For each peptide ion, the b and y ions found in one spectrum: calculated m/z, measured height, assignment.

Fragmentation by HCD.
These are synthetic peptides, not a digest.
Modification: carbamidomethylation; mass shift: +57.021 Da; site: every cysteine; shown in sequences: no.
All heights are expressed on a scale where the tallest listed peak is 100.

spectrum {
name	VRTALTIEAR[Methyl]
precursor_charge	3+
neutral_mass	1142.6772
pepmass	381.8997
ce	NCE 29
No. & peak_mz & height & annotation \\
1 & 189.135 & 21 & y1 \\
2 & 214.634 & 1 & b4^2 \\
3 & 251.653 & 4 & y4^2 \\
4 & 256.177 & 3 & b2 \\
5 & 260.172 & 46 & y2 \\
6 & 321.700 & 5 & b6^2 \\
7 & 357.224 & 6 & b3 \\
8 & 389.214 & 100 & y3 \\
9 & 428.262 & 40 & b4 \\
10 & 502.298 & 39 & y4 \\
11 & 541.346 & 50 & b5 \\
12 & 603.346 & 20 & y5 \\
13 & 642.393 & 33 & b6 \\
14 & 755.477 & 3 & b7 \\
}

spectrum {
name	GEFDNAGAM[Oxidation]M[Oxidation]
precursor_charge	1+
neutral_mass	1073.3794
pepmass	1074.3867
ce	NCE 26
No. & peak_mz & height & annotation \\
1 & 166.053 & 7 & y1 \\
2 & 187.071 & 1 & b2 \\
3 & 313.089 & 93 & y2 \\
4 & 334.140 & 3 & b3 \\
5 & 384.126 & 40 & y3 \\
6 & 441.147 & 100 & y4 \\
7 & 449.167 & 4 & b4 \\
8 & 512.184 & 75 & y5 \\
9 & 563.210 & 3 & b5 \\
10 & 626.227 & 30 & y6 \\
11 & 634.247 & 27 & b6 \\
12 & 691.268 & 10 & b7 \\
13 & 741.254 & 14 & y7 \\
14 & 762.305 & 35 & b8 \\
15 & 888.323 & 21 & y8 \\
16 & 909.341 & 30 & b9 \\
}

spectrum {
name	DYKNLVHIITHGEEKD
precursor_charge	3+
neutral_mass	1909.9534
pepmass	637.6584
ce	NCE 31
No. & peak_mz & height & annotation \\
1 & 134.045 & 9 & y1 \\
2 & 262.140 & 35 & y2 \\
3 & 279.098 & 11 & b2 \\
4 & 357.656 & 11 & y6^2 \\
5 & 391.182 & 22 & y3 \\
6 & 407.193 & 6 & b3 \\
7 & 408.180 & 11 & y7^2 \\
8 & 435.727 & 100 & b7^2 \\
9 & 464.722 & 9 & y8^2 \\
10 & 492.269 & 28 & b8^2 \\
11 & 520.225 & 3 & y4 \\
12 & 521.264 & 19 & y9^2 \\
13 & 548.811 & 8 & b9^2 \\
14 & 577.246 & 41 & y5 \\
15 & 589.794 & 53 & y10^2 \\
16 & 634.320 & 20 & b5 \\
17 & 639.328 & 21 & y11^2 \\
18 & 667.864 & 8 & b11^2 \\
19 & 695.870 & 16 & y12^2 \\
20 & 696.375 & 18 & b12^2 \\
21 & 714.305 & 31 & y6 \\
22 & 733.388 & 32 & b6 \\
23 & 752.891 & 80 & y13^2 \\
24 & 760.896 & 20 & b13^2 \\
25 & 815.353 & 53 & y7 \\
26 & 816.939 & 52 & y14^2 \\
27 & 825.418 & 28 & b14^2 \\
28 & 870.447 & 25 & b7 \\
29 & 889.465 & 4 & b15^2 \\
30 & 898.471 & 2 & y15^2 \\
31 & 928.437 & 54 & y8 \\
32 & 983.531 & 6 & b8 \\
33 & 1041.521 & 23 & y9 \\
34 & 1096.615 & 3 & b9 \\
35 & 1178.580 & 13 & y10 \\
36 & 1197.663 & 3 & b10 \\
}

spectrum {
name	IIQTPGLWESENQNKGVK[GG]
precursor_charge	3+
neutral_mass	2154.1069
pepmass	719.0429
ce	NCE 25
No. & peak_mz & height & annotation \\
1 & 227.175 & 27 & b2 \\
2 & 261.156 & 23 & y1 \\
3 & 355.234 & 16 & b3 \\
4 & 360.224 & 2 & y2 \\
5 & 417.246 & 5 & y3 \\
6 & 451.246 & 1 & y7^2 \\
7 & 456.282 & 10 & b4 \\
8 & 545.341 & 2 & y4 \\
9 & 559.283 & 3 & y9^2 \\
10 & 623.805 & 2 & y10^2 \\
11 & 659.383 & 4 & y5 \\
12 & 716.844 & 6 & y11^2 \\
13 & 723.440 & 2 & b7 \\
14 & 773.386 & 1 & y12^2 \\
15 & 787.442 & 2 & y6 \\
16 & 801.897 & 3 & y13^2 \\
17 & 850.424 & 100 & y14^2 \\
18 & 900.947 & 55 & y15^2 \\
19 & 964.977 & 58 & y16^2 \\
20 & 1021.519 & 7 & y17^2 \\
21 & 1030.528 & 2 & y8 \\
22 & 1117.560 & 6 & y9 \\
23 & 1246.602 & 4 & y10 \\
24 & 1432.682 & 3 & y11 \\
}

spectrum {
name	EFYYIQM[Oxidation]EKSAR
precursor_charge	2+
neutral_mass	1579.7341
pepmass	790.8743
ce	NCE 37
No. & peak_mz & height & annotation \\
1 & 175.119 & 19 & y1 \\
2 & 246.156 & 8 & y2 \\
3 & 277.118 & 100 & b2 \\
4 & 333.188 & 22 & y3 \\
5 & 433.213 & 4 & y7^2 \\
6 & 440.182 & 31 & b3 \\
7 & 461.283 & 29 & y4 \\
8 & 489.755 & 6 & y8^2 \\
9 & 571.287 & 3 & y9^2 \\
10 & 590.326 & 21 & y5 \\
11 & 603.245 & 4 & b4 \\
12 & 652.819 & 3 & y10^2 \\
13 & 737.361 & 13 & y6 \\
14 & 865.420 & 24 & y7 \\
15 & 978.504 & 18 & y8 \\
16 & 1141.567 & 11 & y9 \\
17 & 1304.630 & 4 & y10 \\
}

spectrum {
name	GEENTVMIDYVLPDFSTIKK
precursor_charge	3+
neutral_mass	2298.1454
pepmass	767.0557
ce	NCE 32
No. & peak_mz & height & annotation \\
1 & 147.113 & 6 & y1 \\
2 & 187.071 & 35 & b2 \\
3 & 275.208 & 7 & y2 \\
4 & 316.114 & 7 & b3 \\
5 & 388.292 & 1 & y3 \\
6 & 430.157 & 1 & b4 \\
7 & 468.263 & 28 & y8^2 \\
8 & 489.340 & 3 & y4 \\
9 & 524.805 & 10 & y9^2 \\
10 & 531.205 & 6 & b5 \\
11 & 576.372 & 5 & y5 \\
12 & 630.273 & 3 & b6 \\
13 & 655.871 & 2 & y11^2 \\
14 & 713.385 & 4 & y12^2 \\
15 & 723.440 & 14 & y6 \\
16 & 769.927 & 5 & y13^2 \\
17 & 835.447 & 10 & y14^2 \\
18 & 838.467 & 7 & y7 \\
19 & 884.981 & 5 & y15^2 \\
20 & 935.520 & 100 & y8 \\
21 & 989.424 & 3 & b9 \\
22 & 992.527 & 2 & y17^2 \\
23 & 1048.604 & 33 & y9 \\
24 & 1147.672 & 12 & y10 \\
25 & 1152.488 & 2 & b10 \\
26 & 1310.735 & 6 & y11 \\
27 & 1425.762 & 10 & y12 \\
28 & 1538.846 & 2 & y13 \\
}

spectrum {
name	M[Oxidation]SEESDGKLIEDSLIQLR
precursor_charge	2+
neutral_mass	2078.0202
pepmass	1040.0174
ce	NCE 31
No. & peak_mz & height & annotation \\
1 & 175.119 & 29 & y1 \\
2 & 235.075 & 29 & b2 \\
3 & 288.203 & 13 & y2 \\
4 & 364.117 & 26 & b3 \\
5 & 416.262 & 31 & y3 \\
6 & 493.160 & 17 & b4 \\
7 & 529.346 & 15 & y4 \\
8 & 580.192 & 6 & b5 \\
9 & 642.430 & 11 & y5 \\
10 & 664.401 & 4 & y11^2 \\
11 & 692.912 & 13 & y12^2 \\
12 & 695.219 & 14 & b6 \\
13 & 719.306 & 2 & b13^2 \\
14 & 729.462 & 69 & y6 \\
15 & 750.425 & 4 & y13^2 \\
16 & 752.240 & 3 & b7 \\
17 & 793.941 & 16 & y14^2 \\
18 & 844.489 & 40 & y7 \\
19 & 858.462 & 18 & y15^2 \\
20 & 880.335 & 9 & b8 \\
21 & 922.984 & 12 & y16^2 \\
22 & 966.500 & 13 & y17^2 \\
23 & 973.531 & 92 & y8 \\
24 & 993.419 & 17 & b9 \\
25 & 1086.615 & 95 & y9 \\
26 & 1106.503 & 11 & b10 \\
27 & 1199.699 & 100 & y10 \\
28 & 1235.546 & 3 & b11 \\
29 & 1327.794 & 13 & y11 \\
30 & 1350.573 & 6 & b12 \\
31 & 1384.816 & 44 & y12 \\
32 & 1499.843 & 15 & y13 \\
33 & 1550.689 & 2 & b14 \\
34 & 1586.875 & 22 & y14 \\
35 & 1663.773 & 2 & b15 \\
36 & 1715.917 & 9 & y15 \\
}